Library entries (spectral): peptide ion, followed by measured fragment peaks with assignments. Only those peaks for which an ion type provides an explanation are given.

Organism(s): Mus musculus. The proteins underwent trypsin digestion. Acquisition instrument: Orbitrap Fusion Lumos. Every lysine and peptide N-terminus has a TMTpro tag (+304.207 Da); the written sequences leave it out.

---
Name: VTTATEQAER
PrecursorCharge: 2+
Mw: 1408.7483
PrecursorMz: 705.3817
mz: [1035.554, 1006.476, 907.501, 905.430, 804.382, 778.461, 760.450, 677.415, 632.296, 606.376, 505.330, 503.257, 486.228, 404.282, 376.288, 375.198, 358.172, 305.214, 287.135, 175.119, 158.092]
height: [10.93, 77.70, 25.26, 19.41, 21.20, 32.30, 10.20, 30.12, 14.28, 13.11, 14.02, 61.00, 12.76, 59.43, 35.38, 15.42, 13.59, 39.23, 10.08, 100.00, 11.55]
ann: ["b7", "y9", "b6", "y8", "y7", "b5", "b5-H2O", "b4", "y5", "b3", "b2", "y4", "y4-NH3", "b1", "a1", "y3", "y3-NH3", "whole tag", "y2-NH3", "y1", "y1-NH3"]
Assignment confidence: firm